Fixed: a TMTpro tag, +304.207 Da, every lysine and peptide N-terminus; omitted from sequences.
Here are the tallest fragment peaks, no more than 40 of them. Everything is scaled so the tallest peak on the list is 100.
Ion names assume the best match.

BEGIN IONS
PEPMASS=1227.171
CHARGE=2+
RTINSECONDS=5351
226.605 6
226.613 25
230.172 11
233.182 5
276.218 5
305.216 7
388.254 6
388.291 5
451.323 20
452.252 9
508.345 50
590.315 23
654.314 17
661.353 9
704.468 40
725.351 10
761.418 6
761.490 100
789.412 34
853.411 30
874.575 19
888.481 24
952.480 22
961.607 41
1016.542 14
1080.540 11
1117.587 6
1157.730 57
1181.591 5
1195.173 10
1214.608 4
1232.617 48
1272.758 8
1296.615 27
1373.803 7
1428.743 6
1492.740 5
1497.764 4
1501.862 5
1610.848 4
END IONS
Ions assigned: y1 at 451.32; y2 at 508.35; y4 at 704.47; y5 at 761.49; y6 at 874.58; y7 at 961.61; y9 at 1157.73; y10 at 1272.76; y11 at 1373.80; y12 at 1501.86; b1 at 452.25; b3 at 654.31; b4 at 725.35; b5 at 853.41; b6 at 952.48; b7 at 1080.54; b8 at 1181.59; b9 at 1296.62; b11 at 1492.74; b3-CH4SO at 590.32; b4-CH4SO at 661.35; b5-CH4SO at 789.41; b6-CH4SO at 888.48; b7-CH4SO at 1016.54; b8-CH4SO at 1117.59; b9-CH4SO at 1232.62; b11-CH4SO at 1428.74; prec-CH4SO²⁺ at 1195.17; whole tag at 305.22
Top candidate: M[+15.9949]SDAQVQTDPVSIGPVGK
Confidence: very high, 99%
Calculated monoisotopic mass: 2452.3129 Da; Explained intensity: 89%; Order not fixed by the main ion series: S2-D3, P10-V11, P15-V16

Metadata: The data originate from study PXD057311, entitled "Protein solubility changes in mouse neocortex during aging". Organism: Mus musculus. Sample details: run type: fraction series; material: neocortex; fraction: basic pH fraction 64. enzyme=trypsin. Spectra from Orbitrap Exploris 480, fragmentation method HCD.